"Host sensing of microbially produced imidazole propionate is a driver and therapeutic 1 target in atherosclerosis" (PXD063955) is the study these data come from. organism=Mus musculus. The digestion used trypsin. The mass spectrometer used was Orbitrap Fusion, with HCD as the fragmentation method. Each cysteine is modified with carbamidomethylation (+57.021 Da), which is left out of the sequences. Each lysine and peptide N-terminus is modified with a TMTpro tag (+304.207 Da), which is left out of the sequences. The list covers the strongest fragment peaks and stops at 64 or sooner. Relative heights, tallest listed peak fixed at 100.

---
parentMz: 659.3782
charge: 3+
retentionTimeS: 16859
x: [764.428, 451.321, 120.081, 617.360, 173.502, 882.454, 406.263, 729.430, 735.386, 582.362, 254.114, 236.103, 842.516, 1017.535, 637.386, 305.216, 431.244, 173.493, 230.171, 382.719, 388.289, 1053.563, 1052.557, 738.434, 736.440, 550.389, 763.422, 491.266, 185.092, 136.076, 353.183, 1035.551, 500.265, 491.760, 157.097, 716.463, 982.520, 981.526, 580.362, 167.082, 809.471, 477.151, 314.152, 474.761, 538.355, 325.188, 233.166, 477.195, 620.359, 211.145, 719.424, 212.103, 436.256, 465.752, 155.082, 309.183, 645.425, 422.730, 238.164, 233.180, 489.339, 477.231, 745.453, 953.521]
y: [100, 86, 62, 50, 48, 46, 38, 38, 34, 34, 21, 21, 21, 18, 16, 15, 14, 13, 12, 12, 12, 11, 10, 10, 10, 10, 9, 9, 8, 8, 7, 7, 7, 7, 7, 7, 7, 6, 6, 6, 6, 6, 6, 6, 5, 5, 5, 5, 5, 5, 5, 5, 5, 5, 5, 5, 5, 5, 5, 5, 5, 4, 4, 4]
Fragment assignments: 451.321: y1; 582.362: y2; 729.430: y3; 842.516: y4; 406.263: b1; 617.360: b3; 764.428: b4; 1035.551: b7; 1017.535: b7-H2O; 157.097: PS-CO internal; 167.082: PS-H2O internal; 185.092: PS internal; 212.103: PN internal; 120.081: imm(F); 305.216: tag ion
Suggested sequence: TPNFPSSVLFMK [99%]
Modifications: only the fixed ones
Monoisotopic mass: 1975.1098 Da
Precursor mass error: +1.5 ppm
Matched intensity: 50%
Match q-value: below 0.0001
From protein: Myoferlin (Myof, Q69ZN7)
Residues: 1336-1347
Species: Mus musculus
Measured neutral mass: 1975.113 Da